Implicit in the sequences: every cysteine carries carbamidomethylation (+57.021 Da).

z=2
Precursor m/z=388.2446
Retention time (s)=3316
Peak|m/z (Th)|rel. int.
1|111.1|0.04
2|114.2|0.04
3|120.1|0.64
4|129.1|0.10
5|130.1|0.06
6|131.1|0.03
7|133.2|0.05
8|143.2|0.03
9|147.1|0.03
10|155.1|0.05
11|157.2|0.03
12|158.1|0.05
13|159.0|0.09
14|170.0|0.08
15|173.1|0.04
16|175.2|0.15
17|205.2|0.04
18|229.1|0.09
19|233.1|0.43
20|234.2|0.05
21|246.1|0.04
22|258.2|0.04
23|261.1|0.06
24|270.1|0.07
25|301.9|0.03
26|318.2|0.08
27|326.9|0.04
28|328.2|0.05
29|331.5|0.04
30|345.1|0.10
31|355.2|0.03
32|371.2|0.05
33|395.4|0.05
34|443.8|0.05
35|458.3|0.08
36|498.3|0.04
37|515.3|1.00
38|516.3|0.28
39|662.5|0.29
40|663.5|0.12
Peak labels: 175.2 y_1 | 246.1 y_2 | 345.1 y_3 | 458.3 y_4 | 515.3 y_5 | 258.2 y_5++ | 662.5 y_6 | 261.1 b_2 | 318.2 b_3 | 157.2 y_1-H2O | 158.1 y_1-NH3 | 229.1 y_2-NH3 | 328.2 y_3-NH3 | 498.3 y_5-NH3 | 233.1 a_2 | 120.1 Imm-F | 516.3 y_5 M+1 | 663.5 y_6 M+1
Proposed sequence: LFGLVAR (99%)
Modifications: none; Formula: C37H62N10O8; Monoisotopic mass: 774.4752 Da; Intensity explained: 77%; Bond coverage: 6 of 6; Measured neutral mass: 774.475 Da; Residues the ladder does not order: none

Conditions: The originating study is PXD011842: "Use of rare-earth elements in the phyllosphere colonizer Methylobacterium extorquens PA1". In terms of species, the sample is from Methylorubrum extorquens PA1. Sample conditions: strain: PA1; material: bacterial cells; setting: in planta (Arabidopsis thaliana phyllosphere). Enzyme used for proteolysis: trypsin. Instrument: Orbitrap Fusion (fragmentation by HCD). Fragment m/z values are accurate only to about 0.5.